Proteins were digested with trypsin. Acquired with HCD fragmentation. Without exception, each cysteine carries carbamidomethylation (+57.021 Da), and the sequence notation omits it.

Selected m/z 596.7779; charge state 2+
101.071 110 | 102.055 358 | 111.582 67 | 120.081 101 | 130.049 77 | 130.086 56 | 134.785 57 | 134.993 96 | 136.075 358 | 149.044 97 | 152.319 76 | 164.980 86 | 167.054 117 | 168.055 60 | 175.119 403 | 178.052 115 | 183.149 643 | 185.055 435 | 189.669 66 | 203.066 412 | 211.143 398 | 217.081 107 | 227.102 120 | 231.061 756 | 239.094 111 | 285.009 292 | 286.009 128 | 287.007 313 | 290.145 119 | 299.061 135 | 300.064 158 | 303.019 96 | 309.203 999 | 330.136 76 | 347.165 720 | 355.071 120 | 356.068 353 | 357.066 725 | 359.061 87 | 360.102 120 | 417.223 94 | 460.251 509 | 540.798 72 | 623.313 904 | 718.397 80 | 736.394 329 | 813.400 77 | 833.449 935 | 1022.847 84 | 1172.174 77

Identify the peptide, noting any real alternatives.
DDEPLYIGN[+0.9840]R - near certain, 99%

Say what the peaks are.
m/z 102.055: imm E
m/z 136.075: imm Y
m/z 175.119: y1
m/z 183.149: PL-CO internal
m/z 203.066: a2
m/z 211.143: PL internal
m/z 227.102: EP internal
m/z 231.061: b2
m/z 290.145: y2
m/z 330.136: y3-NH3
m/z 347.165: y3
m/z 360.102: b3
m/z 417.223: y7 2+
m/z 460.251: y4
m/z 623.313: y5
m/z 736.394: y6
m/z 833.449: y7

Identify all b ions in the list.
b2 and b3.

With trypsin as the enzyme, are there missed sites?
No.